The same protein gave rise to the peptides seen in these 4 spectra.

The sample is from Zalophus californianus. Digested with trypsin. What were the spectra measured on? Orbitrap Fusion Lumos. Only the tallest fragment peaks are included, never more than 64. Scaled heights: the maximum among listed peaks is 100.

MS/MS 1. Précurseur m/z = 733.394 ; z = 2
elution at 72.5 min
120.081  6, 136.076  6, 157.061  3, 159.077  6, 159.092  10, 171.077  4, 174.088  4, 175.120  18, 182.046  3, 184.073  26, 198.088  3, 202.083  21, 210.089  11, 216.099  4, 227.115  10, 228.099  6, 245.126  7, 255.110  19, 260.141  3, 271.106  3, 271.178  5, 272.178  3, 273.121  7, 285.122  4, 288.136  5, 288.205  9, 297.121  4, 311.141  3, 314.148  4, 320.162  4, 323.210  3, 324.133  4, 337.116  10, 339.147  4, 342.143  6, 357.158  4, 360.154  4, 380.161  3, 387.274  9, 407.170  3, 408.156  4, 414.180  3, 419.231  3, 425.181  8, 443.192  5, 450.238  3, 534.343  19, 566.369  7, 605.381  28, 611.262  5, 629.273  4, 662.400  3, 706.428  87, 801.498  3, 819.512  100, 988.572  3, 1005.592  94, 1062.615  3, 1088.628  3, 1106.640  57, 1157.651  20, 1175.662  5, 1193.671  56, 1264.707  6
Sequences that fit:
#1 GGSASTWLTAFVLR (99%)
Peak labels:
175.120	y1
288.205	y2
387.274	y3
534.343	y4
605.381	y5
706.428	y6
819.512	y7
1005.592	y8
1106.640	y9
1193.671	y10
1264.707	y11
202.083	b3
273.121	b4
360.154	b5
271.178	y2-NH3
801.498	y7-H2O
988.572	y8-NH3
1088.628	y9-H2O
1175.662	y10-H2O
184.073	b3-H2O
255.110	b4-H2O
342.143	b5-H2O
443.192	b6-H2O
629.273	b7-H2O
174.088	a3
245.126	a4
159.077	SA internal
198.088	GSA-H2O internal
216.099	GSA internal
260.141	TW-CO internal
288.136	TW internal
320.162	TAF internal
419.231	TAFV internal
120.081	imm. F
159.092	imm. W

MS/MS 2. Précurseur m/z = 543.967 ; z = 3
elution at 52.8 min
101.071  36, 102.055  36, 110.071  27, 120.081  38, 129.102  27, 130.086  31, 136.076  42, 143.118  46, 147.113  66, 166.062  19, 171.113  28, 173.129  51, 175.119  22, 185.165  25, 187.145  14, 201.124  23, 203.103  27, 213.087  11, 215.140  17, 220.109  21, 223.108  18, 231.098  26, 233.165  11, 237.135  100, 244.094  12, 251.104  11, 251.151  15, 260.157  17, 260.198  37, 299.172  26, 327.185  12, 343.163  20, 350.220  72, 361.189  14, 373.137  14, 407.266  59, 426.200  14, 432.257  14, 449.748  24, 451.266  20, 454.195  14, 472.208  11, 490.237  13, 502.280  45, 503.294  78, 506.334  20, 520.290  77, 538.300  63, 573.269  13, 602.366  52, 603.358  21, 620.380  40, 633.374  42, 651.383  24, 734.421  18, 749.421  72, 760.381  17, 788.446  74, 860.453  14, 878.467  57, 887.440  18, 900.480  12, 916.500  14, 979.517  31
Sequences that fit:
#1 VHITSITEENVFIK (99%)
Peak labels:
147.113	y1
260.198	y2
407.266	y3
506.334	y4
620.380	y5
749.421	y6
878.467	y7
979.517	y8
237.135	b2
350.220	b3
451.266	b4
538.300	b5
651.383	b6
129.102	y1-H2O
130.086	y1-NH3
603.358	y5-NH3
860.453	y7-H2O
520.290	b5-H2O
633.374	b6-H2O
734.421	b7-H2O
173.129	SI-CO internal
187.145	IT-CO internal
201.124	SI internal
203.103	TE-CO internal
213.087	TE-H2O internal
215.140	IT internal
231.098	TE internal
244.094	EN internal
251.151	HI internal
343.163	ENV internal
361.189	NVF internal
373.137	EEN internal
472.208	EENV internal
102.055	imm. E
110.071	imm. H
120.081	imm. F

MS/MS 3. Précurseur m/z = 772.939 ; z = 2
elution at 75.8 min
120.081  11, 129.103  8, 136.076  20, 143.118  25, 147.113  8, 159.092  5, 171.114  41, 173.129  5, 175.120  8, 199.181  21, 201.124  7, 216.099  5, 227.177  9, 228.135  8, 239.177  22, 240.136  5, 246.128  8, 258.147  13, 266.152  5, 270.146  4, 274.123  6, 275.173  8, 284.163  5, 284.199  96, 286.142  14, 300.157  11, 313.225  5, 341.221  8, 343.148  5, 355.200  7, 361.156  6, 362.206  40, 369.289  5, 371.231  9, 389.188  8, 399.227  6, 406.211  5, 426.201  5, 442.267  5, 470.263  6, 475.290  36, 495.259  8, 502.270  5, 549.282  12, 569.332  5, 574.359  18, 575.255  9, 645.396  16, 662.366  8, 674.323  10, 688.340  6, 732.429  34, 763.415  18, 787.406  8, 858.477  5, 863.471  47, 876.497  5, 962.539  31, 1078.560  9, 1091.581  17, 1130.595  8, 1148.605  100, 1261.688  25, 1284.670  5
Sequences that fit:
#1 GLLIGEVMSAVLSQK (99%)
Peak labels:
147.113	y1
275.173	y2
362.206	y3
475.290	y4
574.359	y5
645.396	y6
732.429	y7
863.471	y8
962.539	y9
1091.581	y10
1148.605	y11
1261.688	y12
171.114	b2
284.199	b3
129.103	y1-H2O
258.147	y2-NH3
1130.595	y11-H2O
143.118	a2
173.129	LS-CO internal
199.181	LL-CO internal
201.124	LS internal
216.099	SQ internal
227.177	LL internal
286.142	GEV internal
300.157	IGE internal
371.231	SAVL internal
389.188	VMSA internal
399.227	IGEV internal

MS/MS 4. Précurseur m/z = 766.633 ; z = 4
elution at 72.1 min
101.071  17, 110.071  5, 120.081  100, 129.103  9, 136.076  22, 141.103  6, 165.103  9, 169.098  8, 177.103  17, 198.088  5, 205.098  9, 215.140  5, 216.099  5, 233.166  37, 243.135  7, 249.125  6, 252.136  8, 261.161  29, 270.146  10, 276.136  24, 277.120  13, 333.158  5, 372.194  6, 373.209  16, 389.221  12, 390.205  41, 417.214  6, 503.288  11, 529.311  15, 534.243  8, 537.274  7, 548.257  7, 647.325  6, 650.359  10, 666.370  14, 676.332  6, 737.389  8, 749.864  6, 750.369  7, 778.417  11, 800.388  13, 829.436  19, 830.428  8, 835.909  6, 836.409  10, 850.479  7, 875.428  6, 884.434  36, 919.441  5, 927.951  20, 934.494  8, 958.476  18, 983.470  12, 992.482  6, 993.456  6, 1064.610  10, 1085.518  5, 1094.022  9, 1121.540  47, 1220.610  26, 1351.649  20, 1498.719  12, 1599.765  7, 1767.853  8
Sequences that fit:
#1 IFELFQVGFQSPATFMVYEYHRPEK (99%)
Peak labels:
373.209	y3
529.311	y4
666.370	y5
829.436	y6
958.476	y7
1121.540	y8
1220.610	y9
1351.649	y10
676.332	y10++
1498.719	y11
749.864	y11++
1599.765	y12
800.388	y12++
835.909	y13++
1767.853	y14
884.434	y14++
927.951	y15++
1094.022	y18++
261.161	b2
390.205	b3
503.288	b4
650.359	b5
778.417	b6
129.103	y1-H2O
875.428	y14-H2O++
919.441	y15-NH3++
983.470	y16-NH3++
1085.518	y18-NH3++
372.194	b3-H2O
233.166	a2
141.103	PA-CO internal
169.098	PA internal
177.103	GF-CO internal
198.088	QS-H2O internal
205.098	GF internal
215.140	EL-CO internal
216.099	QS internal
243.135	EL internal
249.125	TF internal
252.136	PAT-H2O internal
270.146	PAT internal
276.136	FQ internal
277.120	FE internal
333.158	GFQ internal
389.221	LFQ internal
417.214	PATF internal
537.274	FELF internal
548.257	PATFM internal
647.325	PATFMV internal
101.071	imm. Q
110.071	imm. H
120.081	imm. F
136.076	imm. Y
750.369	y11++ M+1
836.409	y13++ M+1

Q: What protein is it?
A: Complement C5 (C5, A0A6J2EZS2).